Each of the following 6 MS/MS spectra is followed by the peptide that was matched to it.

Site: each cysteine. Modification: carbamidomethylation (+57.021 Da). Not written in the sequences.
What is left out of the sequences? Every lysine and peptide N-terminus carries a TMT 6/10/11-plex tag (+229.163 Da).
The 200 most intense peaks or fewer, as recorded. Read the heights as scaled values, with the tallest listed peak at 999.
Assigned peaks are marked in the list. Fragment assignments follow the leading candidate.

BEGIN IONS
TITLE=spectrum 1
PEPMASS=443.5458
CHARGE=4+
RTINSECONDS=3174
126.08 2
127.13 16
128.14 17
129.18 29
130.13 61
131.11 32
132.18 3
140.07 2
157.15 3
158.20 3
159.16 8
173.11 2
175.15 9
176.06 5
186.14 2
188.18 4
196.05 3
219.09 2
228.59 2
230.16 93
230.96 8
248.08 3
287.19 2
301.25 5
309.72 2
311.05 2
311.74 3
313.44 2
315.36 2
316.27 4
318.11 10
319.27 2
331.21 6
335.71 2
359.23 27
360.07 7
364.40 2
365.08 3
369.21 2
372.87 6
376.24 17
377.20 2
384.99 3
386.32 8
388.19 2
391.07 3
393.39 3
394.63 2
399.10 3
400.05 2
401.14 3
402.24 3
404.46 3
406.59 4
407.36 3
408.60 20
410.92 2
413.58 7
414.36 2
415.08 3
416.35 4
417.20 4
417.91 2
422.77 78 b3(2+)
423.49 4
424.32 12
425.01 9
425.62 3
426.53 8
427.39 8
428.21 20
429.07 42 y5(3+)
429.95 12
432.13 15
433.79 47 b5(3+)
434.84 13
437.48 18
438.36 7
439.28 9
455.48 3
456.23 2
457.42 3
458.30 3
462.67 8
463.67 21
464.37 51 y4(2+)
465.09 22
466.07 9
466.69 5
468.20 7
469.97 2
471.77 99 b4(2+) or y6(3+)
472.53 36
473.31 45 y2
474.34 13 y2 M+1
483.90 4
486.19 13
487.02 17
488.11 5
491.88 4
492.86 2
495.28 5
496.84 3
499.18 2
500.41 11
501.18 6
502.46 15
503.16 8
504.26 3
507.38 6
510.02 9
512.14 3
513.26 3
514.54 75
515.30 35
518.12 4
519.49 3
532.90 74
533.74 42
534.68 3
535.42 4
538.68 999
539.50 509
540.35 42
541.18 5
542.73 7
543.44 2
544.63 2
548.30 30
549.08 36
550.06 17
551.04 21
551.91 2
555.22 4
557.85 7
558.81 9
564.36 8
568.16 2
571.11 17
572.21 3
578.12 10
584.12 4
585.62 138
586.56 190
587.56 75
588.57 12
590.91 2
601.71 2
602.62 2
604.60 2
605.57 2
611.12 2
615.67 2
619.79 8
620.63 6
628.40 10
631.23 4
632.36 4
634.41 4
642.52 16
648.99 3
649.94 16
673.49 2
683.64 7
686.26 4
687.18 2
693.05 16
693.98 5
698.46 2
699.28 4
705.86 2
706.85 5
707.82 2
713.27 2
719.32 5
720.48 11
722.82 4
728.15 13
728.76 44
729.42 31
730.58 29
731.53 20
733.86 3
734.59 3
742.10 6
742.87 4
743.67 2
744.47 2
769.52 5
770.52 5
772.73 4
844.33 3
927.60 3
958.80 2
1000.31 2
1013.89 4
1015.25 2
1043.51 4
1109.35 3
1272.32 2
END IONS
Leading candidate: EQKPKPK
Est. probability: 90%
Intensity explained: 9%
Protein match: Death-inducer obliterator 1 (DIDO1, Q9BTC0)

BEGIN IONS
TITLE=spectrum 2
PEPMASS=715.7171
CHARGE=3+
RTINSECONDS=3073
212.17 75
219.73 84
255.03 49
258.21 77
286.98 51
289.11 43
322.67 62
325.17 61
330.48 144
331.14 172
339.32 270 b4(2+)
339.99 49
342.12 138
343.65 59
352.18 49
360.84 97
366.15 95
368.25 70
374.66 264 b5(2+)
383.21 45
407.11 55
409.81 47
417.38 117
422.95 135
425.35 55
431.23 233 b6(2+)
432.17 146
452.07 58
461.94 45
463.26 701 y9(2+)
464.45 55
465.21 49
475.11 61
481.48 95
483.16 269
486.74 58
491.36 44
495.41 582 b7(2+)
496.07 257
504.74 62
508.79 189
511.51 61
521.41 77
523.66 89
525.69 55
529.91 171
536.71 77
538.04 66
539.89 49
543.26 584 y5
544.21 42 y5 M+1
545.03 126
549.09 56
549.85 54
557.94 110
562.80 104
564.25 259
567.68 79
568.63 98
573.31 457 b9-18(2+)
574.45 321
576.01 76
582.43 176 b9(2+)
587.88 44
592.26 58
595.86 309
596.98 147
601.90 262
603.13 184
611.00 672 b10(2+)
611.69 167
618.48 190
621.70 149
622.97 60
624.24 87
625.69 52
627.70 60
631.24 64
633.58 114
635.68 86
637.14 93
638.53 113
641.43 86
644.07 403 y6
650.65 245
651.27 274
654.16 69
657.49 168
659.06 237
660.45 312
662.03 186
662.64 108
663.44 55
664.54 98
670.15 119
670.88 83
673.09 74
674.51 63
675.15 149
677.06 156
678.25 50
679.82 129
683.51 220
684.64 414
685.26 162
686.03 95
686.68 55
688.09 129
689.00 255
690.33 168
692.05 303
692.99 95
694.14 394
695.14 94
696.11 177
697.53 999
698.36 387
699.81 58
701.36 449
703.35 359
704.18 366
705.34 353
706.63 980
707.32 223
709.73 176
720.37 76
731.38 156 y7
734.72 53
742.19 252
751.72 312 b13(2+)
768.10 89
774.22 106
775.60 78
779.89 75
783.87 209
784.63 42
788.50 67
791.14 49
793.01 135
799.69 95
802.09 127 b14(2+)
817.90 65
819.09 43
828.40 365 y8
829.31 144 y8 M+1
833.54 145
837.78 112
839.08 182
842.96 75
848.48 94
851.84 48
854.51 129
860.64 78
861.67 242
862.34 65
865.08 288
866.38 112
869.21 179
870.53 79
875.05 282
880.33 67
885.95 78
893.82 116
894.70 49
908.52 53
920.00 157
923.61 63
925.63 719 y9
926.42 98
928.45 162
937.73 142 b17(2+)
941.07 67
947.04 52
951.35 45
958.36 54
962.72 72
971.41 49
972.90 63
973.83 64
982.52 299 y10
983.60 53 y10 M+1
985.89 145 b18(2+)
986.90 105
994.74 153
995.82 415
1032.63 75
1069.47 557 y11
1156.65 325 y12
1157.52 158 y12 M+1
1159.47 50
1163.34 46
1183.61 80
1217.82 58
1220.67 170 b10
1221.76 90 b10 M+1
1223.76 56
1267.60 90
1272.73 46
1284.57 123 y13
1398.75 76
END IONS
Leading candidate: RGPHALQSSGPPSTPSSPR
Est. probability: 99%
Intensity explained: 26%
Protein match: Transcription factor HIVEP2 (HIVEP2, P31629)

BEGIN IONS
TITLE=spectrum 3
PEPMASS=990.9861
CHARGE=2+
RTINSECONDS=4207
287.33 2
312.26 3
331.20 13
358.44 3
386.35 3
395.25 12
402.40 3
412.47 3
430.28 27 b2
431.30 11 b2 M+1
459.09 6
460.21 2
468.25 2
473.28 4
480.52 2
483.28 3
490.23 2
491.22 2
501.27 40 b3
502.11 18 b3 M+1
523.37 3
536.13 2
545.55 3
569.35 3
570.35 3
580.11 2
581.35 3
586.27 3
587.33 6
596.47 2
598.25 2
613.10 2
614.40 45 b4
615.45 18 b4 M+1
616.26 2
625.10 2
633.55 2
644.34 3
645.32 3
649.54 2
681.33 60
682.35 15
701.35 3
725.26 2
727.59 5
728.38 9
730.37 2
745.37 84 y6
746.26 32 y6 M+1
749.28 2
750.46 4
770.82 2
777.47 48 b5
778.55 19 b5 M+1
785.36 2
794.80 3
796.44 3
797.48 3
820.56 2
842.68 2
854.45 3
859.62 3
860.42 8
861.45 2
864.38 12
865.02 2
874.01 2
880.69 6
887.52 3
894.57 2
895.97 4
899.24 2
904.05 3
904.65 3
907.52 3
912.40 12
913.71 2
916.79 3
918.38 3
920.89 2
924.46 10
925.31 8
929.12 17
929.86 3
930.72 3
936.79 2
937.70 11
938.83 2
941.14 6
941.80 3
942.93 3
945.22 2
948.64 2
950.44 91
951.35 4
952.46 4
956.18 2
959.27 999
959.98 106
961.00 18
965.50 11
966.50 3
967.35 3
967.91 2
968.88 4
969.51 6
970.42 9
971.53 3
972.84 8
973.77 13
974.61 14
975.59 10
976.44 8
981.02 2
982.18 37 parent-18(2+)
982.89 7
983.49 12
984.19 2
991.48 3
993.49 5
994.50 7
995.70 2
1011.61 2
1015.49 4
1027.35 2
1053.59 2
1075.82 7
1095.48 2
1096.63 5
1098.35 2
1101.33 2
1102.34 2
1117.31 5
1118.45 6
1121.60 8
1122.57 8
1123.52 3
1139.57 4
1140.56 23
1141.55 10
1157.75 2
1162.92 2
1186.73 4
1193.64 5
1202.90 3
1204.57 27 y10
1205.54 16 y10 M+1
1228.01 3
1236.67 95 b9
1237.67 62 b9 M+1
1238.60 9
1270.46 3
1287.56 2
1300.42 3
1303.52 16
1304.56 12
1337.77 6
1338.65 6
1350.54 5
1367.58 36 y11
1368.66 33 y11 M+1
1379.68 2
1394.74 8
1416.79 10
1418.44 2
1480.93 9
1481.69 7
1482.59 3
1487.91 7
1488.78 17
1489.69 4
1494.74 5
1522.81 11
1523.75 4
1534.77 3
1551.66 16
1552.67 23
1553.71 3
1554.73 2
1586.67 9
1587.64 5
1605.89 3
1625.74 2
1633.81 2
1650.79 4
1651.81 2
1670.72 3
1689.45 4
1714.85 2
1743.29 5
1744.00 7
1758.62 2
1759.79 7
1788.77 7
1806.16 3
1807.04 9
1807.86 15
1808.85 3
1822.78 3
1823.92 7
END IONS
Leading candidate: TVAIYSEQDTGQM(+15.99)HR
Est. probability: 99%
Intensity explained: 23%
Protein match: Pyruvate carboxylase, mitochondrial (PC, P11498)

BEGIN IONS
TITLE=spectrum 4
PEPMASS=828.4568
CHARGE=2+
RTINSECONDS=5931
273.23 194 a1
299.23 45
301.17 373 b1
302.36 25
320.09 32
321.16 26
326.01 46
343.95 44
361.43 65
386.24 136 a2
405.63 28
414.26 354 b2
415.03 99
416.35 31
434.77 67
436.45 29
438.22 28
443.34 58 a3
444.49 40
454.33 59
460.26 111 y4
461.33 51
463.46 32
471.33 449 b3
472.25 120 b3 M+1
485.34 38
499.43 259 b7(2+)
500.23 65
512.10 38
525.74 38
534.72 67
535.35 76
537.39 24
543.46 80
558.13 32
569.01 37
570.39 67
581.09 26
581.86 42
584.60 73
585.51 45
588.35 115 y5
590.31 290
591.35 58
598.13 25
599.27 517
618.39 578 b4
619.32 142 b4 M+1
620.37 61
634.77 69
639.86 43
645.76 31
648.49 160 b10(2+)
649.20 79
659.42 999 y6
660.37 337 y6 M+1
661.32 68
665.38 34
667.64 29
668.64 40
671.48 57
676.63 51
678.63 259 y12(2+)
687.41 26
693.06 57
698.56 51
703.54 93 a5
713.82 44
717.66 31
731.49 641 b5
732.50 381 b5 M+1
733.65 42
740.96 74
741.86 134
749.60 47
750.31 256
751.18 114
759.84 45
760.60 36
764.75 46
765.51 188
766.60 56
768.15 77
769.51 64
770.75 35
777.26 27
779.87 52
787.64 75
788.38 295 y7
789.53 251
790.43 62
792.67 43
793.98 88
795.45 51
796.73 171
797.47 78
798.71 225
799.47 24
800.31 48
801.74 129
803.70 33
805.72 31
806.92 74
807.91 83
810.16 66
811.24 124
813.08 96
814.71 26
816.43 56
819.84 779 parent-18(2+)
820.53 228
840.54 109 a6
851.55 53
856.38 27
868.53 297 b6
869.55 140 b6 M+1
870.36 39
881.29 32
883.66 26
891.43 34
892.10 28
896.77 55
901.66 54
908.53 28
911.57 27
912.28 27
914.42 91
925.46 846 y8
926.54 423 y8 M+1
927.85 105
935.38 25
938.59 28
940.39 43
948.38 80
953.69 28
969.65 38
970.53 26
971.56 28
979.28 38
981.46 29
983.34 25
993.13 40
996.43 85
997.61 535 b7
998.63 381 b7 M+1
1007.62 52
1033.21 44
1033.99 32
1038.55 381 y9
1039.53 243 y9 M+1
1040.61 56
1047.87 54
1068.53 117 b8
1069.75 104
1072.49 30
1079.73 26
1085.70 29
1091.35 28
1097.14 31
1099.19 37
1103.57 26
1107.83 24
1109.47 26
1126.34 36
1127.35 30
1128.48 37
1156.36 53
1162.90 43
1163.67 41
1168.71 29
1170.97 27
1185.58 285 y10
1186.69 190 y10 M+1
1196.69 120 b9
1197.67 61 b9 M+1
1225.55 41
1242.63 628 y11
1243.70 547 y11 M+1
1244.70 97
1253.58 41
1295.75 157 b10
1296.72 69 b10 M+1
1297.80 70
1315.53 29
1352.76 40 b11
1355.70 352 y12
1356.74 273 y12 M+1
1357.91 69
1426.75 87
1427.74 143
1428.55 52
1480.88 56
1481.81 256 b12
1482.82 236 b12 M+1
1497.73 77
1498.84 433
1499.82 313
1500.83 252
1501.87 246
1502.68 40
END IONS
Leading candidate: ALGFIHEAQVGER
Est. probability: 99%
Intensity explained: 56%
Protein match: Amphoterin-induced protein 2 (AMIGO2, Q86SJ2)

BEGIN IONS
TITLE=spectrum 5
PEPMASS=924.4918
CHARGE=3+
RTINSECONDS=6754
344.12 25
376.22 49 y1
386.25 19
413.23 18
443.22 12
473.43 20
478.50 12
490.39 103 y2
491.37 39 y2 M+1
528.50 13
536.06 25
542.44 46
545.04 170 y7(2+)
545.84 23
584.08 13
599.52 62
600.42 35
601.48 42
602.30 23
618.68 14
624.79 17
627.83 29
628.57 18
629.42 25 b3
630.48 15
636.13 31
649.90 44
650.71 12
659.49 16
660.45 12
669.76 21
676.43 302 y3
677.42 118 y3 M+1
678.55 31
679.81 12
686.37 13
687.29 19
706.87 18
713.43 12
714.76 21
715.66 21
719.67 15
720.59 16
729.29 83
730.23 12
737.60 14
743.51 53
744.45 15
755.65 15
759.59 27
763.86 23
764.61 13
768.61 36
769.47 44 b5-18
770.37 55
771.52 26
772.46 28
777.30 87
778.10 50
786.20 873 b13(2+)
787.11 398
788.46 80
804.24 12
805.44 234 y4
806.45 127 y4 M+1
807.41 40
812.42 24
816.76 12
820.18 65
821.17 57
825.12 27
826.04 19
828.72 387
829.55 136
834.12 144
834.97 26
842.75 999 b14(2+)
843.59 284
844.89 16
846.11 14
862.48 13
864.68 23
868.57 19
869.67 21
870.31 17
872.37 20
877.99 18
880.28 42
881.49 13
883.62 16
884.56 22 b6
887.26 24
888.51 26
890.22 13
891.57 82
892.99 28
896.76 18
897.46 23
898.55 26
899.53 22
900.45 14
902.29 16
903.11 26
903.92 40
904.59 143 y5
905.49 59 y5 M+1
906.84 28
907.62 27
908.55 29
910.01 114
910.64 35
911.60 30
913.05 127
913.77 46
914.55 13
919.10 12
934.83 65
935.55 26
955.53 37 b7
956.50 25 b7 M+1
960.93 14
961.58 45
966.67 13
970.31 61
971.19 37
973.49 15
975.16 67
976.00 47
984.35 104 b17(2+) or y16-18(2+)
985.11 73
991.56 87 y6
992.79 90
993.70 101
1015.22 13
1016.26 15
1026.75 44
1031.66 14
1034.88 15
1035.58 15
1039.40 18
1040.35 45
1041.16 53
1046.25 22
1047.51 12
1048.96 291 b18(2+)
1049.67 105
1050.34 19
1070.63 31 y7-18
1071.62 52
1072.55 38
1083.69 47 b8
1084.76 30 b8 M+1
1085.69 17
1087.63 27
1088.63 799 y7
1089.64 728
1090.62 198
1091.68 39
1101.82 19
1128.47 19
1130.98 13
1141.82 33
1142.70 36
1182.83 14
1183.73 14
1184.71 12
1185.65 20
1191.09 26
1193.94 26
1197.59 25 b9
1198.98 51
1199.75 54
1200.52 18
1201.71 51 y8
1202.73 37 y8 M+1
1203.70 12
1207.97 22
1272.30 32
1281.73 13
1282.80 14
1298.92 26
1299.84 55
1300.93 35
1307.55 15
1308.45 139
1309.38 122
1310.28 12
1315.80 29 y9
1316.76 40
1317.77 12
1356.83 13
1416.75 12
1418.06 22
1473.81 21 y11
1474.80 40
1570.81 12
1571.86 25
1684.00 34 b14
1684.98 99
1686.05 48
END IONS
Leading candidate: RGWGTPAQNTGTNLPSVEWNK
Est. probability: 99%
Intensity explained: 40%
Protein match: Trinucleotide repeat-containing gene 6A protein (TNRC6A, Q8NDV7)

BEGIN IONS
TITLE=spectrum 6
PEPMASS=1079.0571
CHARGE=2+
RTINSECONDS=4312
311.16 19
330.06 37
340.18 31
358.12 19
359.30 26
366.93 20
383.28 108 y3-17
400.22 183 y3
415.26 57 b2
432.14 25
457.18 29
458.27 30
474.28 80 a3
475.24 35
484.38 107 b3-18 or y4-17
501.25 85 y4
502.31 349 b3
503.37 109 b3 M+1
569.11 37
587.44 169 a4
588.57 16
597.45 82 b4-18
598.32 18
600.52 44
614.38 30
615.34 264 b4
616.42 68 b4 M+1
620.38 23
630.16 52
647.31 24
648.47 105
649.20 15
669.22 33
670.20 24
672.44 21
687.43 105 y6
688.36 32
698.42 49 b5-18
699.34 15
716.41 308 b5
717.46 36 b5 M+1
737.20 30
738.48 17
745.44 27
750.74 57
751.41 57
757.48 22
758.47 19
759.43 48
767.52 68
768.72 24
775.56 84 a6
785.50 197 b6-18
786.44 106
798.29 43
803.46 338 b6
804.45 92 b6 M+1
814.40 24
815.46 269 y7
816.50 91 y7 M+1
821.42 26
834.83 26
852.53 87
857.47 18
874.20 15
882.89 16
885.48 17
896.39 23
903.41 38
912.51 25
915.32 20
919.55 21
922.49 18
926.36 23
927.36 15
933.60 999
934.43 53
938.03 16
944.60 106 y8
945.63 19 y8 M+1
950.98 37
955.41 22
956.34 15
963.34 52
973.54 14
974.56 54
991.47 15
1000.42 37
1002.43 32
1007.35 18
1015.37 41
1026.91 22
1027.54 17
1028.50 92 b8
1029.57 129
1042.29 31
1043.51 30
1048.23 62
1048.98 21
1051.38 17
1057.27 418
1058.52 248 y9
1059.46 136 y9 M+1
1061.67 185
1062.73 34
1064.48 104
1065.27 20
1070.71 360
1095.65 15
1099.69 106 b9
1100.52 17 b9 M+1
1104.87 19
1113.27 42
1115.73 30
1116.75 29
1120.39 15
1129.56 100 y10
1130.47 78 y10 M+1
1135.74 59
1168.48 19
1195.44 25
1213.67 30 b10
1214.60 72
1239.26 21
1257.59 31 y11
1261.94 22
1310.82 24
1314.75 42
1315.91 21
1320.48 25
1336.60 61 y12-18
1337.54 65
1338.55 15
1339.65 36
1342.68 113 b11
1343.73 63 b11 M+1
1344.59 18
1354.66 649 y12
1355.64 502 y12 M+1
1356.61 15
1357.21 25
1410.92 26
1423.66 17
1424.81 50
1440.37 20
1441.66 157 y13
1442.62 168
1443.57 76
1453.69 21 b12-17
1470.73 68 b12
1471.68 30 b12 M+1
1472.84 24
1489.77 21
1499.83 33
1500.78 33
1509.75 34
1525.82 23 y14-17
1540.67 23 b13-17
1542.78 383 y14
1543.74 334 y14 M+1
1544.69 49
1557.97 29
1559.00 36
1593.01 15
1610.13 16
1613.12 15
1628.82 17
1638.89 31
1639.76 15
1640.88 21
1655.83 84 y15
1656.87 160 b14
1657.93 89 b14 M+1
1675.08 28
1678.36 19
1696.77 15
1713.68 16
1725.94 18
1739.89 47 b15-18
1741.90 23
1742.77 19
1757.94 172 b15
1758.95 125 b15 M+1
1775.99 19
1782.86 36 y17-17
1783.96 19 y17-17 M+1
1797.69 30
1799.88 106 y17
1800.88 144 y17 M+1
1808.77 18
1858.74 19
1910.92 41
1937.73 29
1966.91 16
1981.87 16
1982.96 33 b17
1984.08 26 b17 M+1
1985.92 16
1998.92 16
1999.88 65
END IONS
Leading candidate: QGSITSPQANEQSVTPQR
Est. probability: 99%
Intensity explained: 55%
Protein match: Serine/arginine repetitive matrix protein 2 (SRRM2, Q9UQ35)

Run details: Sampled organism(s): Homo sapiens. Enzyme: trypsin. The measurements used Orbitrap Fusion as the mass spectrometer and CID for fragmentation. The fragment scans are low resolution (about ±0.5 m/z).